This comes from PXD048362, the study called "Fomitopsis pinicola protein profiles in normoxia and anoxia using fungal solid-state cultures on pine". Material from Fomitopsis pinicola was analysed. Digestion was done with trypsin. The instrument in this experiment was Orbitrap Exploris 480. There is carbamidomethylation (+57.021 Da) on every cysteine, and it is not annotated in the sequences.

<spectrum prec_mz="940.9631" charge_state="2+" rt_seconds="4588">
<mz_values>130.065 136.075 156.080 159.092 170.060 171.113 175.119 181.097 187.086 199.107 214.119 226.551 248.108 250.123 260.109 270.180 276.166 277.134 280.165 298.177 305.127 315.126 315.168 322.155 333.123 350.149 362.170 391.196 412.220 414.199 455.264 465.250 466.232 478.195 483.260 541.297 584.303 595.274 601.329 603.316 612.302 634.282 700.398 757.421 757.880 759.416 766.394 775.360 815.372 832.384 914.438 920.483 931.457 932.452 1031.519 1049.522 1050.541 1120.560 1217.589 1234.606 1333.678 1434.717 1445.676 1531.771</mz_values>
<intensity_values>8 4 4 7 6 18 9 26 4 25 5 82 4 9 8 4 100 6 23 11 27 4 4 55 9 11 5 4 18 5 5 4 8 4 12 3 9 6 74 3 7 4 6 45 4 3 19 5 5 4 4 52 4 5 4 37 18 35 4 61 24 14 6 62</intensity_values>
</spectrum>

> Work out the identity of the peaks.
175.119 → y1 +R
276.166 → y2 +T
391.196 → y3 +D
601.329 → y5 +PL
700.398 → y6 +V
757.421 → y7 +G
920.483 → y8 +Y
1049.522 → y9 +E
1120.560 → y10 +A
1234.606 → y11 +N
1333.678 → y12 +V
1434.717 → y13 +T
1531.771 → y14 +P
766.394 → y14 2+
350.149 → b2 +WY
584.303 → y5-NH3
1031.519 → y9-H2O
1217.589 → y11-NH3
757.880 → y14-NH3 2+
815.372 → b7-NH3
322.155 → a2
932.452 → parent-NH3 2+
171.113 → PT-CO internal
181.097 → PT-H2O internal
199.107 → PT internal
214.119 → VN internal
280.165 → PTV-H2O internal
298.177 → PTV internal
315.168 → TVN internal
362.170 → YPT internal
412.220 → PTVN internal
414.199 → VNAE internal
478.195 → NAEY internal
612.302 → PTVNAE internal
136.075 → imm(Y)
159.092 → imm(W)

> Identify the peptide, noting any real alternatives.
WYPTVNAEYGVPLDTR
Reliability: 0.99
Alternatives: none found

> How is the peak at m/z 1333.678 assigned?
m/z 1333.678 is labelled y12, which refers to the last 12 residues (VNAEYGVPLDTR), charge 1+.